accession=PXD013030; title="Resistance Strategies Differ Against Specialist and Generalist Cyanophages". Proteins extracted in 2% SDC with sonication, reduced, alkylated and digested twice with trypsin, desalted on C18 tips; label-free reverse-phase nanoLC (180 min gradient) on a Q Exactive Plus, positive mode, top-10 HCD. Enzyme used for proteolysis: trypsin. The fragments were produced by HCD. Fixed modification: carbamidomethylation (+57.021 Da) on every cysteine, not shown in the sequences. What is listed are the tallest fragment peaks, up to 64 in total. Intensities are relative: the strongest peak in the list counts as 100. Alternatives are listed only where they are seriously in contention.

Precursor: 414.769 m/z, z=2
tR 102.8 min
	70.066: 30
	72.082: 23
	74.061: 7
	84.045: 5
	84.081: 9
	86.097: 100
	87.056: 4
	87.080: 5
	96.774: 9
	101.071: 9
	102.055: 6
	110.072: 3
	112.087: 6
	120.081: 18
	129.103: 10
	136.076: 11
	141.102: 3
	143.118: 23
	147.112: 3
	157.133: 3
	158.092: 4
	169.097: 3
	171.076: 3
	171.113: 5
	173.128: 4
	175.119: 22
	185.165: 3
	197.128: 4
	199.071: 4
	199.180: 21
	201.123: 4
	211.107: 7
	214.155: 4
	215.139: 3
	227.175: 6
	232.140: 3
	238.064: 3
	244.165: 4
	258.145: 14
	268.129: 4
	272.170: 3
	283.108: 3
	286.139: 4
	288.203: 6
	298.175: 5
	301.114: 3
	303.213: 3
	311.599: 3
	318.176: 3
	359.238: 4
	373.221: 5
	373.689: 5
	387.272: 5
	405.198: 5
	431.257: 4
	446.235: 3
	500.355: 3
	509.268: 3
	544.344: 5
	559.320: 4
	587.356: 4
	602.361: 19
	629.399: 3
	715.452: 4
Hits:
1. LLNTLVR [80%]
Fragment annotation:
m/z 86.097: immonium L/I
m/z 72.082: immonium V
m/z 175.119: y(1)
m/z 199.180: a(2)
m/z 602.361: y(5)
m/z 74.061: immonium T
m/z 112.087: immonium R-NH3
m/z 227.175: b(2)
m/z 387.272: y(3)
m/z 87.056: immonium N
m/z 715.452: y(6)
m/z 158.092: y(1)-NH3